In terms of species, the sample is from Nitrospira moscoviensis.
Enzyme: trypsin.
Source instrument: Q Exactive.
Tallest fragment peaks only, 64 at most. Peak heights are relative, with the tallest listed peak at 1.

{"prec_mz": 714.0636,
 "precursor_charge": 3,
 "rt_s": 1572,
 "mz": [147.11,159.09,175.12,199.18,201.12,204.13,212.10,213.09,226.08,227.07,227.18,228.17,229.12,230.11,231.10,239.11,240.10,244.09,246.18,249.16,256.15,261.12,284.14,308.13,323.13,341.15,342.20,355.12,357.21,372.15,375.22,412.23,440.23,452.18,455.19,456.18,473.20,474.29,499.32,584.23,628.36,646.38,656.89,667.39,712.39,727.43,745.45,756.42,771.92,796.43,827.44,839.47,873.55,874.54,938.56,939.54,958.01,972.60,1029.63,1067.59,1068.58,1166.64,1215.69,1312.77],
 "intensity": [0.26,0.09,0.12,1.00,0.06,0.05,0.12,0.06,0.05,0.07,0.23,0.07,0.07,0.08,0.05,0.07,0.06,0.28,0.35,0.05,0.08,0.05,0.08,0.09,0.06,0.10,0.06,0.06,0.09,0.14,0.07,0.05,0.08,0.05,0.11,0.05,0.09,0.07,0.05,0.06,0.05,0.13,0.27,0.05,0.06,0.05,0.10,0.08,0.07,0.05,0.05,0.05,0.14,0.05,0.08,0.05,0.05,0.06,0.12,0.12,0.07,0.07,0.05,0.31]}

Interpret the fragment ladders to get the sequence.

The precursor appears at m/z 714.0636 with charge 3+; its neutral mass is 2139.169 Da.

y series, C-terminal end first, starting from the mass of water plus a proton (19.018):
y1 147.11: +128.09 = K
y2 246.18: +99.07 = V
y3 375.22: +129.04 = E
y4 474.29: +99.07 = V
y6 646.38: +172.09 = a gap that may be A + T (this step gives no order)
y7 745.45: +99.07 = V
y8 873.55: +128.10 = K
y9 972.60: +99.05 = V
y10 1029.63: +57.03 = G
y11 1215.69: +186.06 = W
The last y ion falls 924.49 short of MH+, which corresponds to a gap that this step does not resolve

b series, N-terminal end first, starting from the mass of a proton (1.007):
b2 227.18: +226.17 = perhaps L/I + L/I
b3 342.20: +115.02 = D

Across the two ladders, b 342.20 to the complement of y 1215.69: 583.29 = a gap that this step does not resolve

What the steps support is (226.17 Da)D(583.29 Da)WGVKV(172.09 Da)VEVK; they leave the rest open.

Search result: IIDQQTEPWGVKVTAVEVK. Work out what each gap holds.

226.17 Da is II, whose residues add up to 226.168.
583.29 Da is QQTEP, whose residues add up to 583.260.
172.09 Da is TA, whose residues add up to 172.085.
Its calculated mass is 2139.158 Da, and the precursor gives 2139.169.

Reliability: high, 99%
Marked peaks: {"147.11": "y1", "159.09": "immonium W", "199.18": "a2", "201.12": "internal VT", "212.10": "internal QT-H2O", "213.09": "internal TE-H2O", "227.18": "b2", "228.17": "y2-H2O", "229.12": "internal ID", "230.11": "internal QT", "231.10": "internal TE", "244.09": "internal DQ", "246.18": "y2", "256.15": "internal PW-CO", "284.14": "internal PW", "342.20": "b3", "357.21": "y3-H2O", "372.15": "internal DQQ", "375.22": "y3", "440.23": "internal PWGV", "473.20": "internal DQQT", "474.29": "y4", "628.36": "y6-H2O", "646.38": "y6", "656.89": "y12^2", "667.39": "internal PWGVKV", "712.39": "y13-H2O^2", "727.43": "y7-H2O", "745.45": "y7", "771.92": "y14^2", "827.44": "y15-NH3^2", "873.55": "y8", "972.60": "y9", "1029.63": "y10", "1215.69": "y11", "1312.77": "y12"}